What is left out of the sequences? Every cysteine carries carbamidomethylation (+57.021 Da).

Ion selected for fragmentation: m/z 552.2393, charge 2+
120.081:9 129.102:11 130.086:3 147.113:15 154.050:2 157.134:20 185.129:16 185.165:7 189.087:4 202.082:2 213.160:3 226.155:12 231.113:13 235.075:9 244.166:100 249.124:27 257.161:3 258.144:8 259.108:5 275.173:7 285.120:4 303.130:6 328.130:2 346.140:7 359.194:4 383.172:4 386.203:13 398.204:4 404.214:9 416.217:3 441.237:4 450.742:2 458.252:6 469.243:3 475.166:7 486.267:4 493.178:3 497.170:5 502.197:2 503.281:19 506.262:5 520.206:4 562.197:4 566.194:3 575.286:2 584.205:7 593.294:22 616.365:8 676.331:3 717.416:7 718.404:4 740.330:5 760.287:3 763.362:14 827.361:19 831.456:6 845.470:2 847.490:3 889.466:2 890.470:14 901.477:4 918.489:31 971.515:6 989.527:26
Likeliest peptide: EFSM(ox)SFDPK - confident
Modified residues: oxidation on M4 | Chemical formula: C49H70N10O17S | Monoisotopic mass: 1102.4641 Da | Bonds covered: 7 of 8 | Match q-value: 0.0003 | Measured neutral mass: 1102.464 Da | Stretches of unproven order: E1-F2
Peak annotations:
120.081 9 immonium F
129.102 11 y1-H2O+
130.086 3 y1-NH3+
147.113 15 y1+
154.050 2 ?
157.134 20 ?
185.129 16 ?
185.165 7 ?
189.087 4 ?
202.082 2 ?
213.160 3 ?
226.155 12 y2-H2O+
231.113 13 ?
235.075 9 ?
244.166 100 y2+
249.124 27 a2+
257.161 3 ?
258.144 8 ?
259.108 5 b2-H2O+
275.173 7 ?
285.120 4 ?
303.130 6 ?
328.130 2 ?
346.140 7 b3-H2O+
359.194 4 y3+
383.172 4 ?
386.203 13 ?
398.204 4 ?
404.214 9 ?
416.217 3 ?
441.237 4 ?
450.742 2 ?
458.252 6 ?
469.243 3 ?
475.166 7 ?
486.267 4 ?
493.178 3 b4-H2O+
497.170 5 int(M(ox)SFD)
502.197 2 ?
503.281 19 ?
506.262 5 y4+
520.206 4 ?
562.197 4 ?
566.194 3 ?
575.286 2 y5-H2O+
584.205 7 ?
593.294 22 y5+
616.365 8 ?
676.331 3 y6-CH4SO+
717.416 7 ?
718.404 4 ?
740.330 5 y6+
760.287 3 ?
763.362 14 y7-CH4SO+
827.361 19 y7+
831.456 6 ?
845.470 2 ?
847.490 3 ?
889.466 2 ?
890.470 14 ?
901.477 4 ?
918.489 31 ?
971.515 6 ?
989.527 26 ?

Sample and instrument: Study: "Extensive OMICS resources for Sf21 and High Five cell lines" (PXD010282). Species in the dataset: Spodoptera frugiperda and Trichoplusia ni. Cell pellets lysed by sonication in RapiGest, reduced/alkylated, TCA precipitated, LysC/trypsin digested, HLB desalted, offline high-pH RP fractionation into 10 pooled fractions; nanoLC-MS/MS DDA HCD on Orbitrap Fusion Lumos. The sample: strain: High Five; material: cells; extract: tryptic peptides, high pH reversed-phase prefractionated; method: MaxQuant Andromeda peak list, HCD FTMS. Enzymatic digestion was performed using trypsin. The peak lists were processed by MaxQuant, which moves fragments of known charge to their 1+ m/z.